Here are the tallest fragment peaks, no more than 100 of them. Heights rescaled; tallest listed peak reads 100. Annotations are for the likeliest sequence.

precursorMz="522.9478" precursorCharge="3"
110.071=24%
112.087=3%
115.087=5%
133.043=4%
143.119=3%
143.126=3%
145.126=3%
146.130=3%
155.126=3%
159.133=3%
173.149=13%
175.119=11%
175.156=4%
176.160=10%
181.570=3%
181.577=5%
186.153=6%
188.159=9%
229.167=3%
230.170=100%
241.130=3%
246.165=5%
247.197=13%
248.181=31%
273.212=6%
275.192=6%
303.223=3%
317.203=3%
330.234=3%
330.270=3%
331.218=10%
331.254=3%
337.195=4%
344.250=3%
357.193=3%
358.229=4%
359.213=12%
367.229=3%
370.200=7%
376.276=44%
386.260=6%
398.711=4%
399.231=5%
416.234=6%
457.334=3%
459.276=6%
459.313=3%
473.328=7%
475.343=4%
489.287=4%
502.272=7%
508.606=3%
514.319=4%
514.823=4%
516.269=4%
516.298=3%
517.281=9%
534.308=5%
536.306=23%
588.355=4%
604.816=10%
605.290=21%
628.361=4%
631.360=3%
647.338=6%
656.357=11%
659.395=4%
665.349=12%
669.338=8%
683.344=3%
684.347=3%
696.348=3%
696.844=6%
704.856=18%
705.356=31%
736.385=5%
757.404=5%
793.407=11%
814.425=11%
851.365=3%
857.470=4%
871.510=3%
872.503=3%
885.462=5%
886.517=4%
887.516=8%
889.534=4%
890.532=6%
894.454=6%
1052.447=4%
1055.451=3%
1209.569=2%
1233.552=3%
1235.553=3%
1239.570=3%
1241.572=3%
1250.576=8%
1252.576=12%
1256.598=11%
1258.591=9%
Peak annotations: y1 +K(tmt) (376.276) | y2 +C(cam) (536.306) | y3 +E (665.349) | y4 +A (736.385) | y5 +G (793.407) | y6 +T (894.454) | y9^2 +GTR (604.816) | b1 +(tmt)-E (359.213) | b2 +G (416.234) | b3 +T (517.281) | b4^2 +R (337.195) | b8^2 (516.269) | y3-H2O (647.338) | b4-NH3 (656.357) | b5-NH3 (757.404) | b6-NH3 (814.425) | b7-NH3 (885.462) | a1 (331.218) | a3 (489.287) | imm R-NH3 (112.087) | imm C(cam) (133.043) | cleaved tag (230.170)
Potential peptides:
#1 (tmt)-EGTRTGAEC(cam)K(tmt) | 0.99
PTMs: a TMT 6/10/11-plex tag on the N-terminus, carbamidomethylation on C9 and a TMT 6/10/11-plex tag on K10
Elemental formula: C58[13C]8H113N17[15N]2O22S
Precursor error: -1.4 ppm
Backbone bonds with an ion: 9 of 9
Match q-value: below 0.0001

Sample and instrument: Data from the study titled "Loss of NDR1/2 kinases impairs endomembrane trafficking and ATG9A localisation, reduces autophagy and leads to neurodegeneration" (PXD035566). Derived from Mus musculus. Sample details: strain: C57BL/6J background; material: hippocampus; time: postnatal day 20; extract: total proteome (phospho-enrichment flow-through), high-pH reversed-phase fraction; tmt mix: 5 control and 5 Ndr1/2 double knockout hippocampi; fraction: high-pH fraction 4. Proteolytic enzyme: trypsin. Which instrument and fragmentation? Orbitrap Eclipse and HCD.